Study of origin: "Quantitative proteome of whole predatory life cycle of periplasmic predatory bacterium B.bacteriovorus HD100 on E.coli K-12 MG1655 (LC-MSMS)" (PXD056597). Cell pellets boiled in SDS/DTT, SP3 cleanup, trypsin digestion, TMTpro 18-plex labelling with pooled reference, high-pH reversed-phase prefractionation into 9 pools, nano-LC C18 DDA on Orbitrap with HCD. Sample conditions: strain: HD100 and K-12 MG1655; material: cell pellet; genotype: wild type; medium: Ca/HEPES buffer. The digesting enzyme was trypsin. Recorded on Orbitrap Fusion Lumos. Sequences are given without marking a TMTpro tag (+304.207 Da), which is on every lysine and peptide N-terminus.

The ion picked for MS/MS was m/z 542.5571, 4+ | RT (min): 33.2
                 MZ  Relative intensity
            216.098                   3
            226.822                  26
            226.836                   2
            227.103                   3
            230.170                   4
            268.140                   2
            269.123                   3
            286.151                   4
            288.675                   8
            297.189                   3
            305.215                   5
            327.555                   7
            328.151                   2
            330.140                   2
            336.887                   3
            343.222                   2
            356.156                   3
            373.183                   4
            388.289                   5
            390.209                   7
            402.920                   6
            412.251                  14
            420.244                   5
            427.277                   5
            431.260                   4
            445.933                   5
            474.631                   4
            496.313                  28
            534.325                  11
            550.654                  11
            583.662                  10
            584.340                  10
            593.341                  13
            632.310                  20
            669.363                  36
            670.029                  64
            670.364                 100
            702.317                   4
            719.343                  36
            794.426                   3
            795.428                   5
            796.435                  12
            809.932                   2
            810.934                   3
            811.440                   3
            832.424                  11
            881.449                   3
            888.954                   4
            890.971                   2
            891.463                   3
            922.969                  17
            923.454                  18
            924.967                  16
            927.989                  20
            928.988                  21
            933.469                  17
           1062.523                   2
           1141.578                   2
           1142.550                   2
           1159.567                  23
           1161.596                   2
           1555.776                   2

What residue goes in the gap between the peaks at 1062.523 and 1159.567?
Gap of 97.044 observed, consistent with residue mass 97.053 for proline (P).

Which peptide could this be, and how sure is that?
- DRKPETLSGGQSQR	99%

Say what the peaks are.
[(286.151, "y2-17"), (288.675, "b2^2+"), (305.215, "intact tag"), (328.151, "int PET"), (330.140, "int SGGQ"), (336.887, "b3^3+"), (373.183, "y3-17"), (390.209, "y3"), (412.251, "b5^3+"), (420.244, "b1"), (445.933, "b6^3+"), (496.313, "b3-17^2+"), (550.654, "b10^3+"), (593.341, "b11^3+"), (632.310, "y6"), (702.317, "y7-17"), (719.343, "y7"), (796.435, "y12^2+"), (832.424, "y8"), (933.469, "y9"), (1062.523, "y10"), (1142.550, "y11-17"), (1159.567, "y11")]

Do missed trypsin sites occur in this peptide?
No cut occurred after R2, so the count is 1.